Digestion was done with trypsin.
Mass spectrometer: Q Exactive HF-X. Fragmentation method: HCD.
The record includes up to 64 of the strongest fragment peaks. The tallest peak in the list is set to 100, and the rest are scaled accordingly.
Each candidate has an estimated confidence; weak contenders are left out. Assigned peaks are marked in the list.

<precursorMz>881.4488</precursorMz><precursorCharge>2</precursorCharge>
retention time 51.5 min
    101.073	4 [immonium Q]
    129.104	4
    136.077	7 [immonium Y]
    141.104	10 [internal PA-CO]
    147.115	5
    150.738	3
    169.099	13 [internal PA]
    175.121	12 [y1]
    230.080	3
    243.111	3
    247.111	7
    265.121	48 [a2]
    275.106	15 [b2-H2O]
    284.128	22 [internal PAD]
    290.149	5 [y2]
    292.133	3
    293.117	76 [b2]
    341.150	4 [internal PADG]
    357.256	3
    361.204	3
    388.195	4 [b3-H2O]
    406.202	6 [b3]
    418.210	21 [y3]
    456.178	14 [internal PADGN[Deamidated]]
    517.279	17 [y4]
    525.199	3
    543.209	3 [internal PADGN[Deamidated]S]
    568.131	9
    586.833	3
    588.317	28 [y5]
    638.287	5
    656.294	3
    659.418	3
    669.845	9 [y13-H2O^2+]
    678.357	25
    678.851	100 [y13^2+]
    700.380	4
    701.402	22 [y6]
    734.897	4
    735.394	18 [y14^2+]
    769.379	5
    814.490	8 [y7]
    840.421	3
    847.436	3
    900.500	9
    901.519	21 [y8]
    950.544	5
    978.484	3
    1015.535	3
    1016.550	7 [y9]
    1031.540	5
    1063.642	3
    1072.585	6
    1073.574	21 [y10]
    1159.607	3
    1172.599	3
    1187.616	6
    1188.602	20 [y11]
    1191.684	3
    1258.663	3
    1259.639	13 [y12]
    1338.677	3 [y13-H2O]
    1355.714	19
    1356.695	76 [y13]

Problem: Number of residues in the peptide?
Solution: Its length is 16 residues.

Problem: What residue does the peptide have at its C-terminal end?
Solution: R, arginine.

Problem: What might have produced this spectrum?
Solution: EYLPADGN[Deamidated]SLLAVQDR
Chance of being right: 99%
Alternatives: none

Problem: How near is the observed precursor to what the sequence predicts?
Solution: The deviation from the calculated m/z of 881.4363 is +14.2 ppm.

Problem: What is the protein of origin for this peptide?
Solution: Phosphoketolase family protein (KII88_08430, A0AB35G1H8, Leuconostoc gelidum), residues 574 to 589; it is shared, with other genes numbering 1.

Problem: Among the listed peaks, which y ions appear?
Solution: y1, y2, y3, y4, y5, y6, y7, y8, y9, y10, y11, y12, y13 and y14.